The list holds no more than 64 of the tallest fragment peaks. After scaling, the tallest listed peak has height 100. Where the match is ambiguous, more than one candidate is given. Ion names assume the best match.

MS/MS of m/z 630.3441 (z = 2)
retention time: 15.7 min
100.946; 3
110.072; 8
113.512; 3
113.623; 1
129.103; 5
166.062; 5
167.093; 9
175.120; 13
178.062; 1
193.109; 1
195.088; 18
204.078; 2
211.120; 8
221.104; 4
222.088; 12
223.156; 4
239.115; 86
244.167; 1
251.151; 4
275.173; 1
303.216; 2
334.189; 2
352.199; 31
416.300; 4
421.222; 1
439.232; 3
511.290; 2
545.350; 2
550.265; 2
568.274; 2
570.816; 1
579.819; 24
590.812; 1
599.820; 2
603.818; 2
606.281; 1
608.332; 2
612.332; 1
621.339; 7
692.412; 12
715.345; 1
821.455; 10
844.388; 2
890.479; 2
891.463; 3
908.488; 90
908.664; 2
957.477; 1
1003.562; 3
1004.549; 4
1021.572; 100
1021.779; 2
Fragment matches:
* 1021.57 = y8
* 908.49 = y7
* 239.12 = b2
* 352.20 = b3
* 579.82 = y9^2
* 175.12 = y1
* 692.41 = y5
* 821.46 = y6
* 211.12 = a2
* 110.07 = imm H
* 621.34 = precursor-H2O^2
* 223.16 = HI-CO internal
* 416.30 = y3
* 1004.55 = y8-NH3
* 251.15 = HI internal
* 221.10 = b2-H2O
* 891.46 = y7-NH3
* 439.23 = b4
* 1003.56 = y8-H2O
* 334.19 = b3-H2O
* 844.39 = b7
* 568.27 = b5
* 511.29 = y8^2
* 890.48 = y7-H2O
* 303.22 = y2
* 550.27 = b5-H2O
* 957.48 = b8
* 570.82 = y9-H2O^2
* 421.22 = b4-H2O
* 715.35 = b6
Putative peptide: THISEFELKR
Confidence: 0.99
PTMs: none; Formula: C56H90N16O17; Theoretical neutral mass: 1258.6670 Da; Error: +5.3 ppm; Share of listed intensity explained: 85%; Backbone bonds with an ion: 9 of 9; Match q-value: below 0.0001; Source protein: Glutamine synthetase, type I (glnA, Q725N2); Organism: Nitratidesulfovibrio vulgaris; Measured neutral mass: 1258.674 Da; Residues the ladder does not order: none

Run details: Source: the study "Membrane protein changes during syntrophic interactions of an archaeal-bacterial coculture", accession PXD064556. Organisms in this study: Nitratidesulfovibrio vulgaris str. Hildenborough and Methanococcus maripaludis S2. Digestion of the proteins employed trypsin. MS/MS on Orbitrap Exploris 480, fragmentation by HCD.